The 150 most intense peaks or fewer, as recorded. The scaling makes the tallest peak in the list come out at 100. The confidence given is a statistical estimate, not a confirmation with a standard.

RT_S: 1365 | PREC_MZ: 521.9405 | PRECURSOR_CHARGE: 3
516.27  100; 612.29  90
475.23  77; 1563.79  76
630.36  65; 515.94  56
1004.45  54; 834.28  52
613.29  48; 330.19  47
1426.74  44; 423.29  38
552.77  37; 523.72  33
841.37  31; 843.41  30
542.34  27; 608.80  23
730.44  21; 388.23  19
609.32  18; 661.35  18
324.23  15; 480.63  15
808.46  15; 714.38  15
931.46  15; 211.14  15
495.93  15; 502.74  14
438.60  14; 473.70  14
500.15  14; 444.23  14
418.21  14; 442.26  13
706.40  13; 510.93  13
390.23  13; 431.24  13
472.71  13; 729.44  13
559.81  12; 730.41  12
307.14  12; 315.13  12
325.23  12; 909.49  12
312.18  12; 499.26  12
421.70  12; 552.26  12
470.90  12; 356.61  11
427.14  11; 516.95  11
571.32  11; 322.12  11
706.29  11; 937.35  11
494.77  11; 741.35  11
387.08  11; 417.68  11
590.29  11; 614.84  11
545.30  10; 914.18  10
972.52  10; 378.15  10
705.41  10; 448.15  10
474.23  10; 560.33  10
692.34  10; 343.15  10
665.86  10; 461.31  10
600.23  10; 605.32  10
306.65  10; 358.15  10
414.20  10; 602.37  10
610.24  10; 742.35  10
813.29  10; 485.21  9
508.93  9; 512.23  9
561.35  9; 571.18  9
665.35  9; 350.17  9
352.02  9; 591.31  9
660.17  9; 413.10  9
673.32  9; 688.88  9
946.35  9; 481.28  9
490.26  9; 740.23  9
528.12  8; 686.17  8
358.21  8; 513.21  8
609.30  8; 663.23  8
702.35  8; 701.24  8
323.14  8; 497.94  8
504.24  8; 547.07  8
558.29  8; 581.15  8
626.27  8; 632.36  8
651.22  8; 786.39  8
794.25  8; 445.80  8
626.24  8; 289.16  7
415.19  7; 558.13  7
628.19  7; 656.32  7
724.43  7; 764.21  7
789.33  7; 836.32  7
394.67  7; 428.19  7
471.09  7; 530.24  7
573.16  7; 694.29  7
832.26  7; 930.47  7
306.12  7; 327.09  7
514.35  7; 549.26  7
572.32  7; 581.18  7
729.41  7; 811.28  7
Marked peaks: 418.21 -> y4, 475.23 -> y5, 612.29 -> y6, 306.65 -> y6^2+, 1004.45 -> y9, 502.74 -> y9^2+, 552.26 -> y10^2+, 608.80 -> y11^2+, 665.35 -> y12^2+, 1426.74 -> y13, 545.30 -> b9^2+, 609.32 -> b11^2+, 330.19 -> b3-H2O, 542.34 -> b5-H2O, 705.41 -> b6-H2O, 515.94 -> p-H2O^3+, 516.27 -> p-NH3^3+, 1563.79 -> p, 324.23 -> internal-PLL, 423.29 -> internal-PLLV, 530.24 -> internal-YTQH, 609.30 -> y11^2+ 13C, 613.29 -> y6 13C, 665.86 -> y12^2+ 13C
Candidate peptides:
  HPLLVYTQHGAGDR 0.99
Chemical formula: C69H106N22O20
Theoretical neutral mass: 1562.7954 Da
Explained intensity: 36%
Source protein: Glycerophosphotransferase-related protein (CCNA_01225, A0A0H3C7F6)
Residues: 117-130
Protein's organism: Caulobacter vibrioides
Observed mass: 1562.800 Da
Order not fixed by the main ion series: Y6-Q8, G12-R14

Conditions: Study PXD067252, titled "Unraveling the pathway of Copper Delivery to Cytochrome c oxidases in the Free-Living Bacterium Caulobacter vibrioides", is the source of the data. Organism of origin: Caulobacter vibrioides NA1000. Conditions of this sample: strain: NA1000; material: whole cells. The protease here was trypsin. The instrument used was timsTOF Pro.